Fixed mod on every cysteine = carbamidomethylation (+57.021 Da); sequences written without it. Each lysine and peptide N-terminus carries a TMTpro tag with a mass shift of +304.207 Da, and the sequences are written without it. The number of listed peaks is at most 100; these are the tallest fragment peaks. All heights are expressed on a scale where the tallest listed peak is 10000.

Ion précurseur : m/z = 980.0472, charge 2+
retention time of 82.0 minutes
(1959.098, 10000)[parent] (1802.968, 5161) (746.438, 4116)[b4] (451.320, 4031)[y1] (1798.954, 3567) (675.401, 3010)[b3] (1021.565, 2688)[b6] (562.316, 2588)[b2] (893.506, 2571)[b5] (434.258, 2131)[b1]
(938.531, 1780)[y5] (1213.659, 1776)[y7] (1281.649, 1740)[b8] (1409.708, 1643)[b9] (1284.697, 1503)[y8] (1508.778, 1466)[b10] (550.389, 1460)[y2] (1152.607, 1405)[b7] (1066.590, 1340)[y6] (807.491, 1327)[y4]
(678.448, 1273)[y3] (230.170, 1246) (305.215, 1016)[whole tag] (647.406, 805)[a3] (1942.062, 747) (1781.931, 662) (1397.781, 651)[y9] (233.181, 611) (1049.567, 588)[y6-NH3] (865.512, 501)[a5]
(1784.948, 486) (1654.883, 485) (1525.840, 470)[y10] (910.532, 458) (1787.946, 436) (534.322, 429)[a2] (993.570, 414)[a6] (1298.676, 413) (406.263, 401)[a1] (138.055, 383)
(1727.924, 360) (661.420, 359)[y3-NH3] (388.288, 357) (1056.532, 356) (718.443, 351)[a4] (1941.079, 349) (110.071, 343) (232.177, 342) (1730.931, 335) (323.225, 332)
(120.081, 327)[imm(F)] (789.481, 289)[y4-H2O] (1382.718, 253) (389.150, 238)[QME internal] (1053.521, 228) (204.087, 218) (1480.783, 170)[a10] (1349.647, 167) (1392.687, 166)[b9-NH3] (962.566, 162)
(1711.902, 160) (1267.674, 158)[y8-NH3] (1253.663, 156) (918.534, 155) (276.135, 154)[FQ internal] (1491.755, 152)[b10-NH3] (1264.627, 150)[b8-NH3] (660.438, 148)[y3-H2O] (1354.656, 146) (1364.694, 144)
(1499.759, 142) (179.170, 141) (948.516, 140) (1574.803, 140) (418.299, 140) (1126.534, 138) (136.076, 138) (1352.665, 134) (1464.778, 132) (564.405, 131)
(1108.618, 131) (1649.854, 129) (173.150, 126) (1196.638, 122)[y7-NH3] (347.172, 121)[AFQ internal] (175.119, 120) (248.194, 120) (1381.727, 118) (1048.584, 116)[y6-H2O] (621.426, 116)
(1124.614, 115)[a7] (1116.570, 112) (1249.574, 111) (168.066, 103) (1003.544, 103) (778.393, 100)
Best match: EQLAFQMEQVK
How sure: very high, 99%
Formula: C75[13C]14H145N17[15N]4O25S; Share of listed intensity explained: 72%; Bond coverage: 10 of 10; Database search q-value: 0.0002; Observed mass: 1958.080 Da; Order not shown by the fragments: none

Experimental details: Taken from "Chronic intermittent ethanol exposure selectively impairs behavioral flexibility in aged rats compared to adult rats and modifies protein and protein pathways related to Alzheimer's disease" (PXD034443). Organism of origin: Rattus norvegicus. The sample: material: hippocampus; time: young adult (8 weeks old at start); tmt mix: ethanol gavage and water gavage rats; fraction: 2. The digest was prepared with trypsin. Acquisition instrument: Q Exactive HF.